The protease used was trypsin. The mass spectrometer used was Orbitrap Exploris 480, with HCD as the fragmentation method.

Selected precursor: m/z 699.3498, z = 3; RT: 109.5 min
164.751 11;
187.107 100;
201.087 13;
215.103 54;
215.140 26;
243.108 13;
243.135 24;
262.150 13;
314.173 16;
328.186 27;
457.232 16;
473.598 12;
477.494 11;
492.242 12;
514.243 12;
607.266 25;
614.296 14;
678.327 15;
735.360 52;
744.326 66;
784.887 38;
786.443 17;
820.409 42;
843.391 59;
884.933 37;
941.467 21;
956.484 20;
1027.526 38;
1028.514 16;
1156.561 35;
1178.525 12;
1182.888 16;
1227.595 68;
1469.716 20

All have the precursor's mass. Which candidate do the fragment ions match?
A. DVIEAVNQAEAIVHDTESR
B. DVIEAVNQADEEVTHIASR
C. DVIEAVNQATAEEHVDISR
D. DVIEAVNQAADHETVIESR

A, peptide DVIEAVNQAEAIVHDTESR.

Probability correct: 0.99
Assigned peaks: 187.11 -> a2, 1227.60 -> y11, 744.33 -> y6, 843.39 -> y7, 215.10 -> b2, 735.36 -> y13 2+, 820.41 -> y15 2+, 784.89 -> y14 2+, 1027.53 -> y9, 884.93 -> y16 2+, 1156.56 -> y10, 328.19 -> b3, 215.14 -> internal IE-CO, 607.27 -> y5, 243.14 -> internal IE, 941.47 -> y17 2+, 1469.72 -> y13, 956.48 -> y8, 457.23 -> b4, 314.17 -> internal IEA, 678.33 -> y12 2+, 614.30 -> y11 2+, 243.11 -> internal NQ, 262.15 -> y2, 201.09 -> internal EA, 492.24 -> y4